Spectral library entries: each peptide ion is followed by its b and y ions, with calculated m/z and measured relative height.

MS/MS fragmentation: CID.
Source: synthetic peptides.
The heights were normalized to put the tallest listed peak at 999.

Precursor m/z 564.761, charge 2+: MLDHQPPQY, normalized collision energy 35
<pre>
182.0812[61] [y1]
245.1318[41] [b2]
249.1125[1] [b4^2]
310.1397[23] [y2]
360.1588[24] [b3]
361.6682[14] [b6^2]
385.1850[1] [y6^2]
407.1925[192] [y3]
410.1945[56] [b7^2]
474.2238[999] [b8^2]
497.2177[43] [b4]
499.2405[38] [y8^2]
504.2453[389] [y4]
625.2762[409] [b5]
632.3038[16] [y5]
722.3290[239] [b6]
769.3628[19] [y6]
819.3818[74] [b7]
884.3897[130] [y7]
947.4404[247] [b8]
997.4738[21] [y8]
</pre>

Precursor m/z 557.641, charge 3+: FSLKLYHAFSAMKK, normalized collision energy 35
<pre>
235.1077[156] [b2]
239.1463[22] [y4^2]
275.2078[90] [y2]
295.1891[29] [b5^2]
348.1918[47] [b3]
356.1965[61] [y6^2]
376.7207[47] [b6^2]
391.7151[160] [y7^2]
406.2483[99] [y3]
445.2502[943] [b7^2]
460.2446[204] [y8^2]
476.2867[160] [b4]
477.2854[286] [y4]
480.7687[565] [b8^2]
564.3174[210] [y5]
589.3708[282] [b5]
597.8190[149] [b10^2]
598.3182[473] [y10^2]
633.3375[353] [b11^2]
662.3657[594] [y11^2]
698.8577[299] [b12^2]
711.3858[771] [y6]
718.9078[806] [y12^2]
752.4341[252] [b6]
762.4238[999] [y13^2]
762.9052[999] [b13^2]
782.4229[740] [y7]
889.4930[205] [b7]
919.4818[77] [y8]
960.5302[73] [b8]
1082.5452[25] [y9]
1107.5986[31] [b9]
1194.6306[19] [b10]
1195.6293[23] [y10]
1265.6677[32] [b11]
1396.7083[52] [b12]
</pre>

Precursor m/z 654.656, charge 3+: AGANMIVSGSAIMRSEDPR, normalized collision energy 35
<pre>
194.1030[1] [y3^2]
200.1030[5] [b3]
272.1717[516] [y2]
302.1403[5] [y5^2]
314.1459[27] [b4]
380.1908[8] [y6^2]
387.1987[12] [y3]
445.1864[67] [b5]
502.2531[18] [y8^2]
516.2413[34] [y4]
558.2704[94] [b6]
581.2877[79] [y10^2]
603.2733[59] [y5]
609.7984[115] [y11^2]
657.3389[3] [b7]
680.3472[17] [b14^2]
702.8486[416] [y13^2]
723.8632[44] [b15^2]
744.3709[55] [b8]
759.3744[339] [y6]
759.3907[339] [y14^2]
788.3845[34] [b16^2]
801.3923[80] [b9]
824.9109[101] [y15^2]
845.8980[999] [b17^2]
881.9324[94] [y16^2]
890.4149[21] [y7]
894.4244[31] [b18^2]
917.4509[40] [y17^2]
945.9617[23] [y18^2]
959.4615[21] [b11]
1072.5455[13] [b12]
1074.5360[8] [y9]
1161.5681[24] [y10]
1203.5861[8] [b13]
1359.6871[2] [b14]
</pre>

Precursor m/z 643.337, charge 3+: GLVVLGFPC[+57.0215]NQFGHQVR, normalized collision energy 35
<pre>
270.1561[53] [y4^2]
270.1812[53] [b3]
274.1874[1] [y2]
298.6668[1] [y5^2]
369.2496[73] [b4]
372.2010[1] [y6^2]
402.2459[1] [y3]
436.2303[1] [y7^2]
482.3337[196] [b5]
493.2518[1] [y8^2]
539.3049[62] [y4]
539.3552[62] [b6]
573.2671[5] [y9^2]
596.3263[1] [y5]
621.7935[83] [y10^2]
686.4236[37] [b7]
695.3277[178] [y11^2]
723.8384[999] [y12^2]
743.3947[4] [y6]
763.8823[1] [b14^2]
780.3804[322] [y13^2]
783.4763[4] [b8]
829.9146[240] [y14^2]
871.4533[3] [y7]
877.4458[2] [b16^2]
879.4489[35] [y15^2]
935.9909[3] [y16^2]
985.4962[1] [y8]
1145.5269[1] [y9]
1185.6085[1] [b11]
</pre>

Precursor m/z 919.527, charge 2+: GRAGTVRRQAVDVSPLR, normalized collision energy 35
<pre>
342.1884[4] [b4]
385.2558[18] [y3]
472.2878[19] [y4]
527.3049[5] [b10^2]
542.3045[17] [b6]
571.3562[730] [y5]
576.8391[15] [b11^2]
634.3525[236] [b12^2]
683.8867[17] [b13^2]
686.3832[35] [y6]
698.4056[42] [b7]
698.4126[42] [y12^2]
727.4028[9] [b14^2]
775.9291[17] [b15^2]
777.4471[28] [y14^2]
785.4516[30] [y7]
812.9657[110] [y15^2]
832.4712[999] [b16^2]
854.5067[133] [b8]
856.4887[60] [y8]
982.5653[13] [b9]
984.5472[79] [y9]
1053.6024[7] [b10]
1140.6484[66] [y10]
1152.6709[47] [b11]
1267.6978[370] [b12]
1296.7495[11] [y11]
1366.7662[16] [b13]
1395.8179[5] [y12]
1496.8656[6] [y13]
1553.8871[4] [y14]
1624.9242[7] [y15]
1663.9351[14] [b16]
</pre>